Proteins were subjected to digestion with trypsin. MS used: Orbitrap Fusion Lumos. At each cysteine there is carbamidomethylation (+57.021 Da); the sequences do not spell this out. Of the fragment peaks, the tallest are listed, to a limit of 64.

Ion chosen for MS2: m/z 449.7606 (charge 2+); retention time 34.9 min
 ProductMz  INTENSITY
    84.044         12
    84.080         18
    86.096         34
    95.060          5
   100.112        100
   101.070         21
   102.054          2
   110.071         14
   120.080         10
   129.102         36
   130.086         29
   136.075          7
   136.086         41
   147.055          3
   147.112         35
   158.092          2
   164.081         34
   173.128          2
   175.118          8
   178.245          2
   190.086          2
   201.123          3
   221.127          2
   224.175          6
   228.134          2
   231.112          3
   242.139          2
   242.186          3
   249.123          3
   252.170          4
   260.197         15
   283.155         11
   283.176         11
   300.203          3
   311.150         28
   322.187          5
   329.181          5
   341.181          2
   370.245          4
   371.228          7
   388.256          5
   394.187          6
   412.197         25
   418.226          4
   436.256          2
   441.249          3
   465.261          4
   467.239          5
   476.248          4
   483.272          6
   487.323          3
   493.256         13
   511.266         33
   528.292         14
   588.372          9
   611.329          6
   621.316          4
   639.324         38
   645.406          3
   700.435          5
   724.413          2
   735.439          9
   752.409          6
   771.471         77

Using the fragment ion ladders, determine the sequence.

Neutral precursor mass: 897.507 Da, from m/z 449.7606 at charge 2+.

Stepping through the y ions from the C-terminus, beginning from water plus a proton (19.018):
y1 147.112: +128.094 = K
y2 260.197: +113.085 = L/I
y3 388.256: +128.059 = Q
y4 487.323: +99.067 = V
y5 588.372: +101.049 = T
y6 735.439: +147.067 = F
Intact peptide (MH+) less the final y ion: 163.07 = maybe Y

b ladder, read from the N-terminal end, beginning with a proton (1.007):
b1 164.081: +163.074 = maybe Y
b2 311.150: +147.069 = F
b3 412.197: +101.047 = T
b4 511.266: +99.069 = V
b5 639.324: +128.058 = Q
b6 752.409: +113.085 = L/I
From the final b ion to the full peptide (MH+, water subtracted): 128.09 = K

These steps get as far as [163.074]FTVQLK, leaving the gaps open. Read L as L or I.

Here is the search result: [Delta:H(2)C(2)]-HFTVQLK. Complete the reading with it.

Gap 163.074 -> [Delta:H(2)C(2)]-H (163.075)
The whole peptide comes to 897.507 Da, against 897.507 measured.

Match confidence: probable
Peak labels: {"a_1": 136.086, "b_5": 639.324, "y_1-H2O": 129.102, "y_1": 147.112, "b_1": 164.081, "immonium L/I": 86.096, "b_4": 511.266, "y_1-NH3": 130.086, "b_2": 311.150, "b_3": 412.197, "immonium Q": 101.070, "immonium K-NH3": 84.080, "y_2": 260.197, "immonium H": 110.071, "b_4-H2O": 493.256, "immonium Q-NH3": 84.044, "a_2": 283.155, "immonium F": 120.080, "y_5": 588.372, "y_6": 735.439, "y_3-NH3": 371.228, "b_3-H2O": 394.187, "a_5": 611.329, "a_4": 483.272, "b_6": 752.409, "int TVQ": 329.181, "y_3": 388.256, "b_5-H2O": 621.316, "y_3-H2O": 370.245, "int FTVQ": 476.248, "int FT": 249.123, "y_2-H2O": 242.186, "y_4": 487.323, "int TV": 201.123, "parent-NH3++": 441.249, "int FT-H2O": 231.112, "a_6": 724.413, "int TV-CO": 173.128, "int VQ": 228.134, "int FT-CO": 221.127}